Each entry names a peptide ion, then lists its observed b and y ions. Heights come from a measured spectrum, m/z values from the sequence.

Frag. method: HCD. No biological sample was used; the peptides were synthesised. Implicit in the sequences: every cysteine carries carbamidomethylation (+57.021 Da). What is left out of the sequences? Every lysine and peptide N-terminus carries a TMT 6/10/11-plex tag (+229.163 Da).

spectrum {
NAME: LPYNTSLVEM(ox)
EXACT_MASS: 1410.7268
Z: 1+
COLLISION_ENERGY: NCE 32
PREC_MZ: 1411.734
| mz | rel. int. [%] | annotation |
| --- | --- | --- |
| 166.053 | 2 | y(1) |
| 295.096 | 4 | y(2) |
| 343.254 | 100 | b(1) |
| 394.164 | 3 | y(3) |
| 440.307 | 10 | b(2) |
| 507.248 | 2 | y(4) |
| 603.370 | 26 | b(3) |
| 717.413 | 43 | b(4) |
| 818.461 | 43 | b(5) |
| 905.493 | 80 | b(6) |
| 1018.577 | 95 | b(7) |
| 1069.487 | 9 | y(9) |
| 1117.646 | 87 | b(8) |
| 1246.688 | 47 | b(9) |
}

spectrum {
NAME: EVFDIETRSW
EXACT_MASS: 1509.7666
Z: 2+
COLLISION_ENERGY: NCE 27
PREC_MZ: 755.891
| mz | rel. int. [%] | annotation |
| --- | --- | --- |
| 205.097 | 3 | y(1) |
| 292.129 | 8 | y(2) |
| 359.213 | 20 | b(1) |
| 448.230 | 2 | y(3) |
| 458.281 | 15 | b(2) |
| 549.278 | 66 | y(4) |
| 605.350 | 11 | b(3) |
| 610.330 | 37 | b(8)²⁺ |
| 653.846 | 20 | b(9)²⁺ |
| 678.321 | 6 | y(5) |
| 720.377 | 100 | b(4) |
| 791.405 | 89 | y(6) |
| 833.461 | 18 | b(5) |
| 906.432 | 9 | y(7) |
| 962.503 | 70 | b(6) |
| 1053.500 | 21 | y(8) |
| 1063.551 | 6 | b(7) |
| 1152.568 | 21 | y(9) |
}

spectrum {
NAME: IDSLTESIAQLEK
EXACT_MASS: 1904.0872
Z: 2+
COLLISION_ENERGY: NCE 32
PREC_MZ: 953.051
| mz | rel. int. [%] | annotation |
| --- | --- | --- |
| 343.254 | 42 | b(1) |
| 376.276 | 75 | y(1) |
| 458.281 | 100 | b(2) |
| 505.318 | 43 | y(2) |
| 545.313 | 31 | b(3) |
| 618.402 | 39 | y(3) |
| 658.397 | 37 | b(4) |
| 746.461 | 28 | y(4) |
| 759.445 | 22 | b(5) |
| 817.498 | 56 | y(5) |
| 888.488 | 38 | b(6) |
| 930.582 | 19 | y(6) |
| 975.520 | 30 | b(7) |
| 1017.614 | 34 | y(7) |
| 1088.604 | 20 | b(8) |
| 1146.657 | 17 | y(8) |
| 1159.641 | 22 | b(9) |
| 1247.704 | 25 | y(9) |
| 1287.699 | 18 | b(10) |
| 1360.788 | 7 | y(10) |
| 1400.783 | 11 | b(11) |
| 1447.821 | 28 | y(11) |
| 1529.826 | 14 | b(12) |
| 1562.848 | 20 | y(12) |
}

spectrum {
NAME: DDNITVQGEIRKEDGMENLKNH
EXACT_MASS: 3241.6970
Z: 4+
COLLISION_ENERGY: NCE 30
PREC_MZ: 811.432
| mz | rel. int. [%] | annotation |
| --- | --- | --- |
| 156.077 | 18 | y(1) |
| 270.120 | 6 | y(2) |
| 345.197 | 5 | b(1) |
| 370.734 | 2 | y(4)²⁺ |
| 427.756 | 4 | y(5)²⁺ |
| 460.224 | 10 | b(2) |
| 492.277 | 1 | y(6)²⁺ |
| 574.267 | 5 | b(3) |
| 586.308 | 6 | y(8)²⁺ |
| 627.378 | 5 | y(3) |
| 653.030 | 5 | b(13)³⁺ |
| 681.379 | 15 | y(13)³⁺ |
| 687.351 | 5 | b(4) |
| 691.372 | 100 | b(14)³⁺ |
| 710.379 | 2 | b(15)³⁺ |
| 735.891 | 1 | b(11)²⁺ |
| 740.462 | 1 | y(4) |
| 754.060 | 4 | b(16)³⁺ |
| 786.086 | 2 | y(16)³⁺ |
| 788.399 | 5 | b(5) |
| 797.074 | 10 | b(17)³⁺ |
| 835.088 | 6 | b(18)³⁺ |
| 852.792 | 1 | y(18)³⁺ |
| 854.505 | 4 | y(5) |
| 872.783 | 2 | b(19)³⁺ |
| 886.972 | 1 | y(11)²⁺ |
| 887.467 | 4 | b(6) |
| 928.501 | 5 | y(20)³⁺ |
| 966.843 | 2 | y(21)³⁺ |
| 983.547 | 4 | y(6) |
| 991.869 | 4 | b(20)³⁺ |
| 1015.526 | 2 | b(7) |
| 1029.883 | 35 | b(21)³⁺ |
| 1036.555 | 8 | b(14)²⁺ |
| 1114.597 | 2 | y(15)²⁺ |
| 1171.609 | 15 | y(8) |
| 1201.590 | 4 | b(9) |
}

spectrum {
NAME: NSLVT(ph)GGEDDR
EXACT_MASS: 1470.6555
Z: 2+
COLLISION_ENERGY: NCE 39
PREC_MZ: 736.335
| mz | rel. int. [%] | annotation |
| --- | --- | --- |
| 175.119 | 69 | y(1) |
| 290.146 | 100 | y(2) |
| 344.213 | 24 | b(1) |
| 405.173 | 10 | y(3) |
| 431.245 | 31 | b(2) |
| 544.329 | 38 | b(3) |
| 591.237 | 3 | y(5) |
| 643.398 | 15 | b(4) |
| 648.258 | 18 | y(6) |
}

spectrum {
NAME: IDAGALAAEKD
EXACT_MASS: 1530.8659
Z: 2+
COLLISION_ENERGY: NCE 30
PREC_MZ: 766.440
| mz | rel. int. [%] | annotation |
| --- | --- | --- |
| 343.254 | 48 | b(1) |
| 458.281 | 100 | b(2) |
| 491.303 | 41 | y(2) |
| 529.318 | 19 | b(3) |
| 586.340 | 25 | b(4) |
| 620.345 | 20 | y(3) |
| 657.377 | 30 | b(5) |
| 691.382 | 32 | y(4) |
| 699.922 | 58 | b(10)²⁺ |
| 762.419 | 37 | y(5) |
| 770.461 | 31 | b(6) |
| 841.498 | 29 | b(7) |
| 875.504 | 20 | y(6) |
| 912.535 | 16 | b(8) |
| 946.541 | 9 | y(7) |
| 1003.562 | 23 | y(8) |
| 1041.578 | 18 | b(9) |
| 1074.599 | 44 | y(9) |
| 1189.626 | 32 | y(10) |
}

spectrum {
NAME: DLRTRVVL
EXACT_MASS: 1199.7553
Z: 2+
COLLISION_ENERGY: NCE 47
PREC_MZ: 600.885
| mz | rel. int. [%] | annotation |
| --- | --- | --- |
| 132.102 | 13 | y(1) |
| 231.170 | 14 | y(2) |
| 294.197 | 1 | y(5)²⁺ |
| 345.197 | 100 | b(1) |
| 358.219 | 4 | b(4)²⁺ |
| 372.248 | 75 | y(6)²⁺ |
| 428.790 | 56 | y(7)²⁺ |
| 436.269 | 26 | b(5)²⁺ |
| 458.281 | 26 | b(2) |
| 485.803 | 9 | b(6)²⁺ |
| 535.338 | 11 | b(7)²⁺ |
| 587.388 | 21 | y(5) |
| 614.382 | 5 | b(3) |
| 715.430 | 15 | b(4) |
| 743.489 | 10 | y(6) |
| 856.573 | 11 | y(7) |
| 871.531 | 3 | b(5) |
}

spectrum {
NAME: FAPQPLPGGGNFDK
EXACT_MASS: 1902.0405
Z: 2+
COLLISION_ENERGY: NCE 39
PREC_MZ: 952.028
| mz | rel. int. [%] | annotation |
| --- | --- | --- |
| 376.276 | 84 | y(1) |
| 377.239 | 99 | b(1) |
| 448.276 | 100 | b(2) |
| 491.303 | 14 | y(2) |
| 510.769 | 20 | y(8)²⁺ |
| 545.328 | 8 | b(3) |
| 567.311 | 1 | y(9)²⁺ |
| 615.838 | 1 | y(10)²⁺ |
| 638.371 | 10 | y(3) |
| 673.387 | 42 | b(4) |
| 752.414 | 4 | y(4) |
| 770.440 | 4 | b(5) |
| 809.435 | 5 | y(5) |
| 866.457 | 9 | y(6) |
| 883.524 | 13 | b(6) |
| 923.478 | 8 | y(7) |
| 1020.531 | 77 | y(8) |
| 1133.615 | 4 | y(9) |
| 1230.668 | 23 | y(10) |
| 1455.779 | 6 | y(12) |
| 1526.816 | 1 | y(13) |
| 1527.779 | 1 | b(13) |
}

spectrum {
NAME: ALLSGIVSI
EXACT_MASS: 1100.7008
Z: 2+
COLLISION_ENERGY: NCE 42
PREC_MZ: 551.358
| mz | rel. int. [%] | annotation |
| --- | --- | --- |
| 132.102 | 12 | y(1) |
| 219.134 | 27 | y(2) |
| 301.207 | 15 | b(1) |
| 414.291 | 29 | b(2) |
| 527.375 | 19 | b(3) |
| 614.407 | 19 | b(4) |
| 671.429 | 100 | b(5) |
| 784.513 | 26 | b(6) |
}

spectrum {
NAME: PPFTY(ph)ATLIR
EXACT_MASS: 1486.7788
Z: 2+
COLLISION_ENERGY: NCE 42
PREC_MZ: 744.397
| mz | rel. int. [%] | annotation |
| --- | --- | --- |
| 175.119 | 100 | y(1) |
| 288.203 | 27 | y(2) |
| 327.223 | 5 | b(1) |
| 401.287 | 18 | y(3) |
| 502.335 | 9 | y(4) |
| 571.344 | 28 | b(3) |
| 573.372 | 8 | y(5) |
| 672.392 | 23 | b(4) |
| 816.402 | 7 | y(6) |
| 915.422 | 11 | b(5) |
| 917.449 | 10 | y(7) |
| 986.459 | 14 | b(6) |
| 1064.518 | 11 | y(8) |
| 1087.506 | 15 | b(7) |
| 1161.570 | 37 | y(9) |
}

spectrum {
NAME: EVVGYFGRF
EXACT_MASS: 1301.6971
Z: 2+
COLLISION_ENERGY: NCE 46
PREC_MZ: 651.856
| mz | rel. int. [%] | annotation |
| --- | --- | --- |
| 166.086 | 7 | y(1) |
| 322.187 | 4 | y(2) |
| 359.213 | 82 | b(1) |
| 379.209 | 11 | y(3) |
| 458.281 | 59 | b(2) |
| 526.277 | 5 | y(4) |
| 557.350 | 37 | b(3) |
| 614.371 | 100 | b(4) |
| 689.341 | 3 | y(5) |
| 746.362 | 8 | y(6) |
| 777.434 | 26 | b(5) |
| 845.430 | 6 | y(7) |
| 924.503 | 4 | b(6) |
| 944.499 | 10 | y(8) |
}